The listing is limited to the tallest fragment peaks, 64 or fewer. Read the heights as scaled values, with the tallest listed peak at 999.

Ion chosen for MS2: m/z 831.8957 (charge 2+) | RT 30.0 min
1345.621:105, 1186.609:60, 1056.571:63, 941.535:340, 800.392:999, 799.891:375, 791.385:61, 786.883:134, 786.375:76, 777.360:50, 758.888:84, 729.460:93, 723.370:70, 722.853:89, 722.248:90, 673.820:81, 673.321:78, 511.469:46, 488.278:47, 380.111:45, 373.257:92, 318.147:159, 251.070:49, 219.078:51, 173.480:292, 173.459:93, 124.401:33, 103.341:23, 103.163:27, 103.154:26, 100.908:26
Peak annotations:
  799.891 precursor-CH4SO++
  941.535 y8
  318.147 b3
  1345.621 y11
  729.460 y6
  373.257 y3
  722.248 b6
  722.853 y12++
  673.820 y11++ isotope
  673.321 y11++
  1056.571 y9
  219.078 b2
  488.278 y4
Hits:
#1 M(+15.99)AVC(+57.02)EDPDKLDVVR (prob. 99%)
Mods: oxidation on M1 and carbamidomethylation on C4; Elemental formula: C68H115N19O25S2; Calculated mass: 1661.7753 Da; Protein match: Nucleotide-sugar phosphatase (SJAG_04579, B6K773); Species: Schizosaccharomyces japonicus; Neutral mass: 1661.777 Da

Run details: Species of origin: Schizosaccharomyces japonicus. Experimental condition: material: vegetative cells; genotype: parental strain (untagged); treatment: no bait (parental control); extract: streptavidin enrichment of biotinylated proteins. Digestion was done with trypsin. MS/MS on Orbitrap Fusion, fragmentation by HCD.